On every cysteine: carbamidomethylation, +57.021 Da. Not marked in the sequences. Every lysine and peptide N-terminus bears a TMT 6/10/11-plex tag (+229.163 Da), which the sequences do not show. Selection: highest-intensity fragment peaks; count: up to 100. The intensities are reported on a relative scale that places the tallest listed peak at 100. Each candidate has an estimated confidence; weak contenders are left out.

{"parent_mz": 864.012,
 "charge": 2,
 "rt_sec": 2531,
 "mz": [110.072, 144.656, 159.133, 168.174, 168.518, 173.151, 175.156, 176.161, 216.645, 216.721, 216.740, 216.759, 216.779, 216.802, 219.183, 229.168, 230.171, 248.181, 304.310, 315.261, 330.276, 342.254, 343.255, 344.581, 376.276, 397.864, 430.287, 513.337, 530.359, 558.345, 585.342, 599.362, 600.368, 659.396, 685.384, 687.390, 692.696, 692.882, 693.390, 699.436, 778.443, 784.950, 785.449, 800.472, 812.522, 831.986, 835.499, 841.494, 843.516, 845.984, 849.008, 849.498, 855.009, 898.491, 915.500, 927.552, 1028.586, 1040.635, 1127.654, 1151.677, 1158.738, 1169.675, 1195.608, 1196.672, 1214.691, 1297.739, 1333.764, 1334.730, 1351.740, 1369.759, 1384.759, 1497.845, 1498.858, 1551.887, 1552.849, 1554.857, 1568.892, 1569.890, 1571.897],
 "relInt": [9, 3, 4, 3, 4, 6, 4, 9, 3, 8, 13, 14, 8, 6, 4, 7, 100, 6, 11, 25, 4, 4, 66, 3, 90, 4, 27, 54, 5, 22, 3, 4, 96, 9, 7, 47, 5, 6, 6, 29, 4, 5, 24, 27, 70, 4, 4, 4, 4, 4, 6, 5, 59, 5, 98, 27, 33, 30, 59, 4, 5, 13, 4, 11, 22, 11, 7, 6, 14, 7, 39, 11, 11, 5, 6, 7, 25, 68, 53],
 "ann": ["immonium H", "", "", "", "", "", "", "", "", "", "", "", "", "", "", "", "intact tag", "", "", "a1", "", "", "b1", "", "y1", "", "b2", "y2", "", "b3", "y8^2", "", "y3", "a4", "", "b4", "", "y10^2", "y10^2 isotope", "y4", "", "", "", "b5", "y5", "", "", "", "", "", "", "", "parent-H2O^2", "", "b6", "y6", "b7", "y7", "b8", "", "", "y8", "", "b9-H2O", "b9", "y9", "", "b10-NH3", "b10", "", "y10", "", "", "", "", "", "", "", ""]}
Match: LSQELDLVSHK
Chance of being right: 99%
Competing matches: none found
Modified residues: only the fixed ones; Theoretical neutral mass: 1726.0031 Da; Share of listed intensity explained: 72%; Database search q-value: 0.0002; Protein match: Nucleobindin-2 (Nucb2, Q9JI85); Precursor neutral mass: 1726.009 Da

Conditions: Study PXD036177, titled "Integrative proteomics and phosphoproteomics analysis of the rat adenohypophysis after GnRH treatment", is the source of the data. The material is from Rattus norvegicus. The sample: material: adenohypophysis; multiplexed conditions: negative control and GnRH (gonadorelin) treated. Peptides were generated by digestion with trypsin. Fragmentation by HCD; spectra measured on Q Exactive HF.